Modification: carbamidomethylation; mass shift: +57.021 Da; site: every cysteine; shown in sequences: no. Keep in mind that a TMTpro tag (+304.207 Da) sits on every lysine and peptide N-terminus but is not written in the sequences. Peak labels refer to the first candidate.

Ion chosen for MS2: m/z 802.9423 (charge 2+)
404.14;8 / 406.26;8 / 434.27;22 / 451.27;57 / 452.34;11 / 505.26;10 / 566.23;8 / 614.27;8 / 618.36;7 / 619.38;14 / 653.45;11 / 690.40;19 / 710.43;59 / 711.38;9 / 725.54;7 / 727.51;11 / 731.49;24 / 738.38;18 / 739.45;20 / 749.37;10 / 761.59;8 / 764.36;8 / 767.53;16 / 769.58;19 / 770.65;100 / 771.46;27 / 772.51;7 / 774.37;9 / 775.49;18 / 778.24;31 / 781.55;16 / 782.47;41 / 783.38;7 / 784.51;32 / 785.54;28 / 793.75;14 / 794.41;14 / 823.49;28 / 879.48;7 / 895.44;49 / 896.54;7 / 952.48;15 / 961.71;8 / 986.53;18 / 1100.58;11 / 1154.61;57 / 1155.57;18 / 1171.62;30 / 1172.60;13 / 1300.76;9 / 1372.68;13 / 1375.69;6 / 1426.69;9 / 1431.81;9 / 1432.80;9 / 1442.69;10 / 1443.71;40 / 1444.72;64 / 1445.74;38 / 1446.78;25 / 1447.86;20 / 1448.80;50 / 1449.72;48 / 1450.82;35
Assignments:
mz,ion
451.27,y1
566.23,y2
653.45,y3
710.43,y4
823.49,y5
986.53,y6
1100.58,y7
1171.62,y8
434.27,b1
505.26,b2
619.38,b3
782.47,b4
895.44,b5
952.48,b6
1154.61,b8
764.36,b4-H2O
406.26,a1
793.75,prec-H2O++
452.34,y1 isotope
711.38,y4 isotope
783.38,b4 isotope
896.54,b5 isotope
1155.57,b8 isotope
1172.60,y8 isotope
Best hit: EANYIGSDK
Match confidence: secure
Other candidates: none
Modifications: only the fixed ones | Precursor error: -0.1 ppm | Explained intensity: 38% | Backbone bonds with an ion: 8 of 8 | Measured neutral mass: 1603.870 Da | Order taken from the database: none

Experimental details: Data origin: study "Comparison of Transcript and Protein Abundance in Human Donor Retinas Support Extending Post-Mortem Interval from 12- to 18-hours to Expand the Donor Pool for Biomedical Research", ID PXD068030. Biological source: Homo sapiens. Sample conditions: material: retina (macular punch inferior to fovea); mixed in multiplex: post-mortem interval 12 h and 18 h, 7 donors; fraction: high pH fraction 21% acetonitrile. Protein digestion was performed with trypsin. Tandem mass spectra were obtained on Orbitrap Eclipse by means of CID fragmentation. Fragment masses are of low resolution, good to about 0.5 m/z.